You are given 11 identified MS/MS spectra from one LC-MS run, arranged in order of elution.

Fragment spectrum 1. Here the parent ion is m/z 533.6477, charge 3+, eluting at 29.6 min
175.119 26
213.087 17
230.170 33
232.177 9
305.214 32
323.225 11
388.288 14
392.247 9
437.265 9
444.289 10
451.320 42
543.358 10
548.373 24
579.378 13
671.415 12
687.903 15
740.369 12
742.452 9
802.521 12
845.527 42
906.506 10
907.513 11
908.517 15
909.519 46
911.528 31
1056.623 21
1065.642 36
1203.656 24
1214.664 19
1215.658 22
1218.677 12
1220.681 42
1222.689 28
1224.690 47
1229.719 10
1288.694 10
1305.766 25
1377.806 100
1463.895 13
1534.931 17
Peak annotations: 305.21 intact tag, 437.27 b5++, 451.32 y1, 543.36 b2-NH3, 579.38 y3, 671.42 b3-NH3, 742.45 b4-NH3
Suggested sequence: (+304.21)-RVQANM(+15.99)GAK(+304.21)
Estimated confidence: 90%
Could also be: nothing close
Precursor mass error: -0.4 ppm | Protein's organism: Mus musculus | Order not fixed by the main ion series: R1-N5, G7-A8

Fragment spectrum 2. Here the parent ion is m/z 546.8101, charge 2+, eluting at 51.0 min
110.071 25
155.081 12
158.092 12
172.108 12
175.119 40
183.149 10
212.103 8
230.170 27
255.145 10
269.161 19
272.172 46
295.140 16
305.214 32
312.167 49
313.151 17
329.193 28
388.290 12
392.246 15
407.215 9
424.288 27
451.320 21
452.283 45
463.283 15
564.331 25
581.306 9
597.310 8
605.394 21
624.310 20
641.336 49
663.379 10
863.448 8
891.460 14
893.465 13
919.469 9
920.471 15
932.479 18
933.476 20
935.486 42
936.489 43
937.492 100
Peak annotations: 158.09 y1-NH3, 175.12 y1, 212.10 int PGG, 305.21 intact tag, 312.17 y3-NH3, 313.15 int PGGT, 329.19 y3, 424.29 a1, 452.28 b1, 624.31 y7-NH3, 641.34 y7, 663.38 b4
Suggested sequence: (+304.21)-FPGGTPGR
Estimated confidence: 98%
Could also be: nothing close
Precursor mass error: +0.7 ppm | Protein's organism: Mus musculus | Order not fixed by the main ion series: P2-G4, P6-G7

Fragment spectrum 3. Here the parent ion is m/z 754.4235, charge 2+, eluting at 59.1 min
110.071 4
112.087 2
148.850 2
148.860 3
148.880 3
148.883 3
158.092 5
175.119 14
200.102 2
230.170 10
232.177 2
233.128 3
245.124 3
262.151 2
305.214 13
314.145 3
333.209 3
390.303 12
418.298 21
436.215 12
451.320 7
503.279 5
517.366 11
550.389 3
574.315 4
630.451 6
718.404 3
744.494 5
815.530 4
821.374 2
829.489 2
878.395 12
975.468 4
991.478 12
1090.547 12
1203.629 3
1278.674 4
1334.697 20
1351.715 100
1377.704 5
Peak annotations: 112.09 imm R-NH3, 158.09 y1-NH3, 175.12 y1, 245.12 y2-NH3, 262.15 y2, 305.21 intact tag, 314.15 int GGAQ, 390.30 a1, 418.30 b1, 436.22 y4, 517.37 b2, 630.45 b3, 744.49 b5, 815.53 b6, 821.37 y8, 878.40 y9, 991.48 y10, 1090.55 y11
Suggested sequence: (+304.21)-LVIGGAQESSSR
Estimated confidence: 99%
Could also be: nothing close
Precursor mass error: -0.1 ppm | Protein's organism: Mus musculus | Order not fixed by the main ion series: Q7-E8

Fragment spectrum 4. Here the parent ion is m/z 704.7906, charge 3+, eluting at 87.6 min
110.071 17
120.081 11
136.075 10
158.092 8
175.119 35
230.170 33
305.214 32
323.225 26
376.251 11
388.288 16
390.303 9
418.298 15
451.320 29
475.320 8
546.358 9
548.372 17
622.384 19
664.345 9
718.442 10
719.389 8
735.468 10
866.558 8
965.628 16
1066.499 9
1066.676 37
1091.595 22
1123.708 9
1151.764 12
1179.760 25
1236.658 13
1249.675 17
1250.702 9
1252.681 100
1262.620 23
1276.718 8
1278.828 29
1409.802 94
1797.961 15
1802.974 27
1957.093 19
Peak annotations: 305.21 intact tag, 451.32 y1, 622.38 y3, 718.44 y4-NH3, 735.47 y4, 866.56 b2, 965.63 b3, 1066.68 b4, 1151.76 a5, 1179.76 b5, 1278.83 b6
Suggested sequence: (+304.21)-K(+304.21)EVTIVVLGNK(+304.21)
Estimated confidence: 99%
Could also be: nothing close
Precursor mass error: +0.0 ppm | Protein's organism: Mus musculus | Order not fixed by the main ion series: K1-E2, G9-N10

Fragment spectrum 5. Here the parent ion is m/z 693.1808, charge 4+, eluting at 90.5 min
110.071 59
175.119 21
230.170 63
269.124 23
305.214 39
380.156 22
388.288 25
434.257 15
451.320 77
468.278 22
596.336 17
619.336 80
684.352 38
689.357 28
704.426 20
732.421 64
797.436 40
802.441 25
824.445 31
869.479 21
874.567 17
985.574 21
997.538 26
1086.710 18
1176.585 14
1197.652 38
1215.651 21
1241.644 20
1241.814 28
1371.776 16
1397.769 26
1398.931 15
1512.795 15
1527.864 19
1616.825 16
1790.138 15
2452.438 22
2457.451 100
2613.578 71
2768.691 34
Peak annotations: 305.21 intact tag, 451.32 y1, 468.28 b1, 596.34 b2, 824.45 b4, 1371.78 b6, 1398.93 y7, 1527.86 b8
Suggested sequence: (+304.21)-YQLDK(+304.21)DGVVLFK(+304.21)K(+304.21)
Estimated confidence: 99%
Could also be: nothing close
Precursor mass error: -0.2 ppm | Protein's organism: Mus musculus | Order not fixed by the main ion series: L3-D4, K5-D6, G7-V8, V9-K12

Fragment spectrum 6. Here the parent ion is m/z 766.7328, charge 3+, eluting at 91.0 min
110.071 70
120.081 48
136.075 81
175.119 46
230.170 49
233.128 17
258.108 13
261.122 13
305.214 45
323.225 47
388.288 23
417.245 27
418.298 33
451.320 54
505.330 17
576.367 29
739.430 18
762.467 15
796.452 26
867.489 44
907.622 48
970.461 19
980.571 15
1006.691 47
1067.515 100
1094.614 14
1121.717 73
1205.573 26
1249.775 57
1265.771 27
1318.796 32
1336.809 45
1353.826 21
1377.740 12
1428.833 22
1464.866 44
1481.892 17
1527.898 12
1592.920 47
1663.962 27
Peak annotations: 110.07 imm H, 120.08 imm F, 136.08 imm Y, 175.12 y1, 233.13 int PY-CO, 261.12 int PY, 305.21 intact tag, 417.25 y3, 418.30 b1, 505.33 b2, 576.37 b3, 739.43 b4, 796.45 b5, 867.49 b6, 970.46 y7, 980.57 b7, 1067.52 y8, 1094.61 b8
Suggested sequence: (+304.21)-ISAYGALNHPYFQDLER
Estimated confidence: 99%
Could also be: nothing close
Precursor mass error: +0.0 ppm | Protein's organism: Mus musculus | Order not fixed by the main ion series: Y11-D14, L15-E16

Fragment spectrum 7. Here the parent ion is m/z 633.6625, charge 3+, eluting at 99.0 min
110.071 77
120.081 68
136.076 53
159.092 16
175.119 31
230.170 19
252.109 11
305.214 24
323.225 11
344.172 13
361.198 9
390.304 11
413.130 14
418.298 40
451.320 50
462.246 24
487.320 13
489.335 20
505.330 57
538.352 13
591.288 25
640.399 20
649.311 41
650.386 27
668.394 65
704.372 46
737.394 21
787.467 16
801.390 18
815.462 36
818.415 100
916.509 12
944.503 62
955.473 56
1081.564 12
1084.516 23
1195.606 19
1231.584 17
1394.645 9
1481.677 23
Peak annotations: 110.07 imm H, 120.08 imm F, 136.08 imm Y, 159.09 imm W, 175.12 y1, 252.11 int HN, 305.21 intact tag, 344.17 y2-NH3, 361.20 y2, 390.30 a1, 418.30 b1, 462.25 y3, 487.32 b2-H2O, 505.33 b2, 591.29 y4, 640.40 a3, 650.39 b3-H2O, 668.39 b3, 704.37 y5, 787.47 a4, 801.39 y6-NH3, 815.46 b4, 818.42 y6, 916.51 a5, 944.50 b5, 955.47 y7, 1081.56 b6, 1084.52 y8, 1195.61 b7, 1231.58 y9, 1394.65 y10, 1481.68 y11
Suggested sequence: (+304.21)-LSYFEHNLETWR
Estimated confidence: 99%
Could also be: nothing close
Precursor mass error: +0.5 ppm | Protein's organism: Mus musculus | Order not fixed by the main ion series: none

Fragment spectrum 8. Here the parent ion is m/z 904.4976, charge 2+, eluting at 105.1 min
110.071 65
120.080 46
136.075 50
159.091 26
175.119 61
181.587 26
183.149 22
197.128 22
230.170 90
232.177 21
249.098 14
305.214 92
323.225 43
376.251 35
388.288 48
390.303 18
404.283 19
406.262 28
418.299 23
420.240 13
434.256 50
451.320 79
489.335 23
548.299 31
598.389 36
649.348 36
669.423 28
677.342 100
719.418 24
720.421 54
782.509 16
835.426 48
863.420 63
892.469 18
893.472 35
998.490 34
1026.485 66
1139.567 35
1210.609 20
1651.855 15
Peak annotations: 120.08 imm F, 136.08 imm Y, 159.09 imm W, 305.21 intact tag, 406.26 a1, 434.26 b1, 451.32 y1, 548.30 b2, 598.39 y2, 649.35 a3, 669.42 y3, 677.34 b3, 782.51 y4, 835.43 a4, 863.42 b4, 998.49 a5, 1026.49 b5, 1139.57 b6, 1210.61 b7
Suggested sequence: (+304.21)-ENEWYLAFK(+304.21)
Estimated confidence: 99%
Could also be: nothing close
Precursor mass error: +0.3 ppm | Protein's organism: Mus musculus | Order not fixed by the main ion series: none

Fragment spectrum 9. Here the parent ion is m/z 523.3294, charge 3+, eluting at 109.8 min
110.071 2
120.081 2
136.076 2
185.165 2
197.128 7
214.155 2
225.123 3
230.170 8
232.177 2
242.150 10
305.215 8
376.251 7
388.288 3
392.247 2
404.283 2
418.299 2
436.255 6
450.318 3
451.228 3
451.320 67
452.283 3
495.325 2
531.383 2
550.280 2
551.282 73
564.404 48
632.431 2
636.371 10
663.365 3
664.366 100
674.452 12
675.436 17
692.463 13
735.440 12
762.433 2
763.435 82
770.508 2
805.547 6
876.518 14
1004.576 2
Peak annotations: 214.16 int LQ-CO, 242.15 int LQ, 305.22 intact tag, 436.26 b1, 451.32 y1, 551.28 b2, 564.40 y2, 636.37 a3, 664.37 b3, 674.45 y3-H2O, 675.44 y3-NH3, 692.46 y3, 735.44 a4, 763.44 b4, 805.55 y4, 876.52 b5, 1004.58 b6
Suggested sequence: (+304.21)-MDLVLQLK(+304.21)
Estimated confidence: 99%
Could also be: nothing close
Precursor mass error: -0.0 ppm | Order not fixed by the main ion series: none

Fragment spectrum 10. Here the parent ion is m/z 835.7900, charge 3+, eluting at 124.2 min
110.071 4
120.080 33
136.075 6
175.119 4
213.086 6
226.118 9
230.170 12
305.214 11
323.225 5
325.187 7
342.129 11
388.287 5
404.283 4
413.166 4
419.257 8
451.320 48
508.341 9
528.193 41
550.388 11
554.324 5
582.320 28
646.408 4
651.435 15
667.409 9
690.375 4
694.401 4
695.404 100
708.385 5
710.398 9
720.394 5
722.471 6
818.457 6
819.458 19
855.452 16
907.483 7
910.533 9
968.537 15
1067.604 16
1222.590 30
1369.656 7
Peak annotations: 120.08 imm F, 136.08 imm Y, 213.09 int PD, 305.21 intact tag, 342.13 int PDE, 413.17 int PDEA, 419.26 b1, 451.32 y1, 528.19 int PDEAD, 550.39 y2, 554.32 a2, 582.32 b2, 651.44 y3, 667.41 a3, 695.40 b3, 722.47 y4, 907.48 b5, 910.53 y6, 1222.59 b8, 1369.66 b9
Suggested sequence: (+304.21)-NYIPDEADFLLGMATVK(+304.21)
Estimated confidence: 99%
Could also be: nothing close
Precursor mass error: -0.0 ppm | Protein's organism: Mus musculus | Order not fixed by the main ion series: P4-D5, E6-D8, G12-M13
Probable second peptide in the scan: (+304.21)-QSTSFLVLQEILESDGK(+304.21) (3+, m/z 834.80): 508.34 y2, 708.39 b4, 710.40 y4, 855.45 b5, 968.54 b6, 1067.60 b7

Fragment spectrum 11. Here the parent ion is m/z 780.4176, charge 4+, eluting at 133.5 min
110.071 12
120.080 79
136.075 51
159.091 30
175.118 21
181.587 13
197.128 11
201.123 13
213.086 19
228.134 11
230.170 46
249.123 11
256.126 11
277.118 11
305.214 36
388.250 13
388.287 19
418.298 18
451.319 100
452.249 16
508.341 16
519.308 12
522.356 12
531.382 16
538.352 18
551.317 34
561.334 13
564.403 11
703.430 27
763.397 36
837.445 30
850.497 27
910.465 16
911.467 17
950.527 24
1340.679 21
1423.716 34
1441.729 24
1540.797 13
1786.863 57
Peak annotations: 120.08 imm F, 175.12 y1, 305.21 intact tag, 561.33 y5, 837.45 y7, 950.53 y8, 1340.68 b6, 1423.72 b7-H2O, 1441.73 b7, 1540.80 b8, 1786.86 b10
Suggested sequence: (+304.21)-EDEDDK(+304.21)TVMDLAVVLFETATLR
Estimated confidence: 90%
Could also be: nothing close
Precursor mass error: +0.4 ppm | Protein's organism: Mus musculus | Order not fixed by the main ion series: E1-K6, M9-D10, L11-V14, F16-E17, T18-L21

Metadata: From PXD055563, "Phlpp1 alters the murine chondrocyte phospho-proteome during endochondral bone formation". Sample: Mus musculus. Cleaved with trypsin. The mass spectrometer used for acquisition was Orbitrap Fusion Lumos.